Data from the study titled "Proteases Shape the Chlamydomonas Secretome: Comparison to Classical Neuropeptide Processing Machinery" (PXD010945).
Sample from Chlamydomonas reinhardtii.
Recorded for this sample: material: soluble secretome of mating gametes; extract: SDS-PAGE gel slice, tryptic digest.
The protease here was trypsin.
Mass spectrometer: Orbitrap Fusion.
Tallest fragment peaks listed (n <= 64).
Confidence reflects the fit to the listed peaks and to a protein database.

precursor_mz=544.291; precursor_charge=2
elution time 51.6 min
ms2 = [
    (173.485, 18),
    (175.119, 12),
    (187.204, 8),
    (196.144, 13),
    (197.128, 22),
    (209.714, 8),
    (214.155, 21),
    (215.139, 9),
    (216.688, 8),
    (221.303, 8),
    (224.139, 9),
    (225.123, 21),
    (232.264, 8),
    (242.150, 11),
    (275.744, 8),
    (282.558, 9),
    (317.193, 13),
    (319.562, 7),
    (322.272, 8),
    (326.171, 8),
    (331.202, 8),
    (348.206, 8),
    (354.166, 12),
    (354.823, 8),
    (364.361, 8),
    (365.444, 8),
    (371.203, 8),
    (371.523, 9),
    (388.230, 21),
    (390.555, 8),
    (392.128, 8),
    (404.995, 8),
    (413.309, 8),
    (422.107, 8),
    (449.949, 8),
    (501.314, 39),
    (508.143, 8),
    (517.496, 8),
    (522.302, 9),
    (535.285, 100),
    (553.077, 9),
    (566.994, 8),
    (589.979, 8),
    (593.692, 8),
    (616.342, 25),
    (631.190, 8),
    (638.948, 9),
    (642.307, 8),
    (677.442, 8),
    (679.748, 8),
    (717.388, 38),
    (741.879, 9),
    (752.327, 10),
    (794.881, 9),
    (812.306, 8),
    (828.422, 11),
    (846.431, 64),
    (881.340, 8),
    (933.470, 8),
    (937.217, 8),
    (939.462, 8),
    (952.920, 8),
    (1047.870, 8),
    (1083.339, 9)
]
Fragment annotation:
| m/z | ion |
|---|---|
| 175.119 | y1 |
| 317.193 | y3 |
| 388.230 | y4 |
| 501.314 | y5 |
| 616.342 | y6 |
| 717.388 | y7 |
| 846.431 | y8 |
| 242.150 | b2 |
| 371.203 | y4-NH3 |
| 828.422 | y8-H2O |
| 224.139 | b2-H2O |
| 225.123 | b2-NH3 |
| 354.166 | b3-NH3 |
| 214.155 | a2 |
| 535.285 | precursor-H2O(2+) |
Match: QLETDLAAAR
Confidence: almost certain
Backbone bonds with an ion: 7 of 9
From protein: G domain-containing protein (CHLRE_14g616600v5, A0A2K3CXP1)
Protein's organism: Chlamydomonas reinhardtii
Measured neutral mass: 1086.567 Da
Residues whose order the peaks leave open: Q1-L2